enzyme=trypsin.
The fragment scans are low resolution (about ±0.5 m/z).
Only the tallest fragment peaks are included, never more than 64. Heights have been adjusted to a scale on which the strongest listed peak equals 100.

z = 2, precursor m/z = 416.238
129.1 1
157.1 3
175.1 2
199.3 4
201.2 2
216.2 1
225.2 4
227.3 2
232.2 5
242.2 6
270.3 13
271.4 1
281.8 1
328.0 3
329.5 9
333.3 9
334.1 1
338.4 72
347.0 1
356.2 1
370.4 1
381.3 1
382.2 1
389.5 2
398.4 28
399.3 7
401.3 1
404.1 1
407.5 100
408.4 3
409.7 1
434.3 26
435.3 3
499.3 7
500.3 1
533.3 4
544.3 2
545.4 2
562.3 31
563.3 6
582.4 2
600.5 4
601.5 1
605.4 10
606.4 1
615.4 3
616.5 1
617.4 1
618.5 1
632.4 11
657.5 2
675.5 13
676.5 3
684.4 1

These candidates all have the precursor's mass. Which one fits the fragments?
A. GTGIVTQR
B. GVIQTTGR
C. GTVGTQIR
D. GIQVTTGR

Answer: B (GVIQTTGR). Totals of matched b and y ions: 6 for A, 14 for B, 3 for C and 9 for D.

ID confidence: almost certain, 99%
Peak annotations:
  232.2 y2
  333.3 y3
  434.3 y4
  562.3 y5
  675.5 y6
  338.4 y6++
  270.3 b3
  398.4 b4
  499.3 b5
  600.5 b6
  544.3 y5-H2O
  329.5 y6-H2O++
  242.2 a3
  407.5 prec-H2O++
  399.3 b4 M+1
  435.3 y4 M+1
  500.3 b5 M+1
  563.3 y5 M+1
  601.5 b6 M+1
  676.5 y6 M+1